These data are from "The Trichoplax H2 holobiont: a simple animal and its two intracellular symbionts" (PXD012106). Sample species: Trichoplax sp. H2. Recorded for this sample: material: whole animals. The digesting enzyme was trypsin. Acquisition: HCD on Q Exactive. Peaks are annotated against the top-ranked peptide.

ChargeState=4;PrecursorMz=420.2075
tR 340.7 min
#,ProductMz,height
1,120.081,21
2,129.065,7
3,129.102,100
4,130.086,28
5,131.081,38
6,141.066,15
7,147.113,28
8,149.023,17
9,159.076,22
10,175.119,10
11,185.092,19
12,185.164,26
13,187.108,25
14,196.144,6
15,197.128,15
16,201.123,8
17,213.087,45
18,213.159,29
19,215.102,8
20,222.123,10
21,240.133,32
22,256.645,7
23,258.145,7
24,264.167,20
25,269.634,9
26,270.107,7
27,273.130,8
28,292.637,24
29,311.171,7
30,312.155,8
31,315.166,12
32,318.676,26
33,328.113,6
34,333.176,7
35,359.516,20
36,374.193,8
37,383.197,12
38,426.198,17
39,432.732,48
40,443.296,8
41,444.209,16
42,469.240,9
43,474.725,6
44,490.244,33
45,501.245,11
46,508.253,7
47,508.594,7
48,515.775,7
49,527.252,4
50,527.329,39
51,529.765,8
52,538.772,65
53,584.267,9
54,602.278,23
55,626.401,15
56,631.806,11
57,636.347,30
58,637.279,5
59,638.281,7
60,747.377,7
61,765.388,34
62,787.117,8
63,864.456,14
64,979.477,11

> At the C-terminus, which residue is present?
Residue: lysine (K).

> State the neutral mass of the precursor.
Mass (neutral) 1676.801 Da, computed as (m/z − 1.00728) × 4.

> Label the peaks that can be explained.
imm F at 120.08, y1-H2O at 129.10, y1-NH3 at 130.09, a2 at 131.08, b2-H2O at 141.07, y1 at 147.11, b2 at 159.08, internal-DP-CO at 185.09, internal-DV-CO at 187.11, internal-DP at 213.09, internal-DV at 215.10, y2-H2O at 258.15, b3-H2O at 270.11, b6-H2O(2+) at 292.64, internal-PDV at 312.16, y3-H2O at 315.17, y5(2+) at 318.68, internal-DPD at 328.11, y3 at 333.18, y9(3+) at 359.52, y6-H2O(2+) at 374.19, y6(2+) at 383.20, y7(2+) at 432.73, internal-EKAD at 444.21, b5-H2O at 469.24, y8(2+) at 490.24, y9-H2O(2+) at 529.77, y9(2+) at 538.77, b6-H2O at 584.27, b6 at 602.28, y11(2+) at 631.81, y5 at 636.35, y6-H2O at 747.38, y6 at 765.39, y7 at 864.46, y8 at 979.48

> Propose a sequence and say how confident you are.
1. GTEKADPDVEFRGEK, 99%

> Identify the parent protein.
Aminopeptidase (TRIADDRAFT_63531, B3RHX6, Trichoplax adhaerens), residues 2 to 16.

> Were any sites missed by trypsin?
Missed cleavage count: 2; located after K4 and R12.

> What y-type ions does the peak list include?
y1, y3, y5, y6, y7, y8, y9 and y11.

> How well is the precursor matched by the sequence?
The expected m/z is 420.2074, making the error +0.2 ppm.